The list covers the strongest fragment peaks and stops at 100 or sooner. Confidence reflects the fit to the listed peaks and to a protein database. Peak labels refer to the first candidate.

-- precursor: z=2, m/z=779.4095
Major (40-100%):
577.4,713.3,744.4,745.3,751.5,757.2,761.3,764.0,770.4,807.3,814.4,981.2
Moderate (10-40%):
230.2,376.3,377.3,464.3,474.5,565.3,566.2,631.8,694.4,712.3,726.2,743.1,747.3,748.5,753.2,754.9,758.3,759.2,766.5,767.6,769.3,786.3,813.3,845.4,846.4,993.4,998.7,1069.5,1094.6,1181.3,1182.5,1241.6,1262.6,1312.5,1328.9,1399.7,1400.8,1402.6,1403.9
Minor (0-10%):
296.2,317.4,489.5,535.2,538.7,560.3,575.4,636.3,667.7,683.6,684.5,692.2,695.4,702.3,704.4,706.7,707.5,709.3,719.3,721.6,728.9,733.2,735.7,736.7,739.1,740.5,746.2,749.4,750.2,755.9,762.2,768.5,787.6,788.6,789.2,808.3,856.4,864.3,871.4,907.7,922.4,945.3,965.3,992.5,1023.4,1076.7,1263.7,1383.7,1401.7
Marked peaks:
y3+ 317.4
y6+ 694.4
y7+ 807.3
y8+ 922.4
y9+ 1023.4
y10+ 1094.6
b1+ 377.3
b3+ 535.2
b4+ 636.3
b5+ 751.5
b9+ 1241.6
b11+ 1383.7
y5-H2O+ 575.4
b6-H2O+ 846.4
y4+ or b2+ 464.3
prec-H2O++ 770.4
y6+ iso1 695.4
y7+ iso1 808.3
Interpretation: (+229.16)-FSATDLTEFAAR 99%
Modifications: a TMT 6/10/11-plex tag on the N-terminus
Elemental formula: C67[13C]4H109N16[15N]O22
Theoretical neutral mass: 1556.8038 Da
Mass error: +0.4 ppm
Explained intensity: 24%
Bonds covered: 8 of 11
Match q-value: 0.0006
From protein: 3-ketoacyl-CoA thiolase, mitochondrial (Acaa2, Q8BWT1)
Specificity: one end was not made by the enzyme
Residues whose order the peaks leave open: T7-F9

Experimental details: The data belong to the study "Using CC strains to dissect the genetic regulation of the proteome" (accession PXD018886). The sample derives from Mus musculus. Experimental condition: material: liver; strain: Collaborative Cross inbred strains (mixed); mixed: 10 Collaborative Cross mice of both sexes plus pooled reference channel. Enzyme used for proteolysis: trypsin. Spectra were acquired by CID fragmentation; the instrument was Orbitrap Fusion Lumos. Low-resolution MS/MS; allow 0.5 m/z on fragment masses.